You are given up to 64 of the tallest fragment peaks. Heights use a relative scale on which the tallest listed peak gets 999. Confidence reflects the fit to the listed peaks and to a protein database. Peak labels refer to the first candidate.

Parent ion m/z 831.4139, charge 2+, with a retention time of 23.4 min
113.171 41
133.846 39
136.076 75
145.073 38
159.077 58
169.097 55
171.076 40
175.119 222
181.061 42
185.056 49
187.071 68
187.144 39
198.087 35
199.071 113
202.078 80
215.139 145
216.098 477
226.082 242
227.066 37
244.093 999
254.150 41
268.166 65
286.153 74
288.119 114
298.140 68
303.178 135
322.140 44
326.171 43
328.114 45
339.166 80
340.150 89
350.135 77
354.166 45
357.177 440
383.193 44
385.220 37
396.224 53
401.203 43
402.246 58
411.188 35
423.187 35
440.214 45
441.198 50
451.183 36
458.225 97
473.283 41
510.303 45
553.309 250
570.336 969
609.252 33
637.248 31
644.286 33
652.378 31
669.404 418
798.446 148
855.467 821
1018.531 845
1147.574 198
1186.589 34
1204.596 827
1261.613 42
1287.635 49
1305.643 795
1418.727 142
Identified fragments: y1 at 175.119, y2 at 303.178, y3 at 402.246, y4 at 473.283, y5 at 570.336, y6 at 669.404, y7 at 798.446, y8 at 855.467, y9 at 1018.531, y10 at 1147.574, y11 at 1204.596, y12 at 1305.643, y13 at 1418.727, b2 at 244.093, b3 at 357.177, b4 at 458.225, b6 at 644.286, y2-NH3 at 286.153, y3-NH3 at 385.220, y5-NH3 at 553.309, y6-NH3 at 652.378, y11-H2O at 1186.589, y12-H2O at 1287.635, b2-H2O at 226.082, b2-NH3 at 227.066, b3-H2O at 339.166, b3-NH3 at 340.150, b4-H2O at 440.214, b4-NH3 at 441.198, a2 at 216.098, internal TG at 159.077, internal PA at 169.097, internal GE at 187.071, internal LT-CO at 187.144, internal LT at 215.139, internal VPA at 268.166, internal TGE at 288.119, internal EVP at 326.171, internal GEY at 350.135, internal GEVP at 383.193, internal PAVQ at 396.224, internal ELTG at 401.203, internal TGEY at 451.183, imm Y at 136.076
Possible sequences:
  NELTGEYGEVPAVQR | 0.99
Calculated mass: 1660.8057 Da | Mass error: +4.6 ppm | Intensity explained: 91% | Bonds covered: 13 of 14 | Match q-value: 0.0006

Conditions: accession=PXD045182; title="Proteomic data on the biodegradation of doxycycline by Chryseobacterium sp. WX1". Organism(s): Chryseobacterium sp. P567. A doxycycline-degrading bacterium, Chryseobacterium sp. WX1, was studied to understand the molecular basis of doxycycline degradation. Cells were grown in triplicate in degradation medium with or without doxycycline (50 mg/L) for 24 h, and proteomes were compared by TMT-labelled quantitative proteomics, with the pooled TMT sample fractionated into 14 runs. Sample details: strain: WX1; material: cells; time: 24 h; medium: doxycycline degradation medium. Peptides were produced with trypsin as the protease. Note that the data were acquired on Orbitrap Exploris 480 with HCD fragmentation.